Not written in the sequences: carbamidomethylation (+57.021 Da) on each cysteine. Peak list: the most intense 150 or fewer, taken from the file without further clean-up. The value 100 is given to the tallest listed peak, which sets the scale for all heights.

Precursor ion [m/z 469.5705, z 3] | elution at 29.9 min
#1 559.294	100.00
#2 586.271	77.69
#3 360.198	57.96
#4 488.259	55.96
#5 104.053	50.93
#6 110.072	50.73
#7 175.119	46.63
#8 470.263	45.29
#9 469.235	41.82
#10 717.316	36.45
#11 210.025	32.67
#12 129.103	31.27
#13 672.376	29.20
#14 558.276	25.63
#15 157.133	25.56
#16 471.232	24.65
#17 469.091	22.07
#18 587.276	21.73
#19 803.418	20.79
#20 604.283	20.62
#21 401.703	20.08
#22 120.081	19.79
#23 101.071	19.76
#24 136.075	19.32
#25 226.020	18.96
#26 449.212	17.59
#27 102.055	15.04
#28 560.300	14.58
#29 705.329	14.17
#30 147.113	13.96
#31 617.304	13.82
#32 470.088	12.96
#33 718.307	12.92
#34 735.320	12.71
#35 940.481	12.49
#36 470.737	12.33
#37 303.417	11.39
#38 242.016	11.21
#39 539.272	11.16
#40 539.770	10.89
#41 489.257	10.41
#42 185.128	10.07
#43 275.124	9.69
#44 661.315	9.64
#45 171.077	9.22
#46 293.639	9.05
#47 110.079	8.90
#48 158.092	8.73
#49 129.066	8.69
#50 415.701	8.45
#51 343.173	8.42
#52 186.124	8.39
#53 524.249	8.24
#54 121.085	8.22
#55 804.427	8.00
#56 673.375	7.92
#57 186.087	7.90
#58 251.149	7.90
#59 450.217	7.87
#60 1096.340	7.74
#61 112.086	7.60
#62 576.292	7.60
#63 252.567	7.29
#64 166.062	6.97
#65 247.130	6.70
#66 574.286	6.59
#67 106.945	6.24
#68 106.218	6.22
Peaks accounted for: 559.294: y5 | 586.271: b5-H2O | 360.198: y3 | 488.259: y4 | 104.053: imm(M) | 110.072: imm(H) | 175.119: y1 | 717.316: b6-H2O | 672.376: y6 | 157.133: LA-CO internal | 471.232: y4-NH3 | 587.276: b5-H2O M+1 | 803.418: y7 | 604.283: b5 | 101.071: imm(Q) | 449.212: b4-H2O | 102.055: a1 | 560.300: y5 M+1 | 735.320: b6 | 940.481: y8 | 539.272: y9++ | 539.770: y9++ M+1 | 185.128: LA internal | 275.124: HH internal | 293.639: b5-H2O++ | 158.092: y1-NH3 | 415.701: b7-H2O++ | 343.173: y3-NH3 | 804.427: y7 M+1 | 673.375: y6 M+1 | 186.087: QG internal | 251.149: LH internal | 450.217: b4-H2O M+1 | 112.086: imm(R-NH3) | 576.292: a5 | 247.130: HH-CO internal
First choice: ESLHHMLAQGQR
Chance of being right: 0.99
Close rivals: none in contention
Modified residues: none
Formula: C58H95N21O18S
Calculated mass: 1405.6885 Da
Share of listed intensity explained: 63%
Backbone bonds with an ion: 8 of 11
Precursor neutral mass: 1405.690 Da

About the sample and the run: The peptides result from digestion with trypsin. MS instrument: Q Exactive | fragmentation: HCD.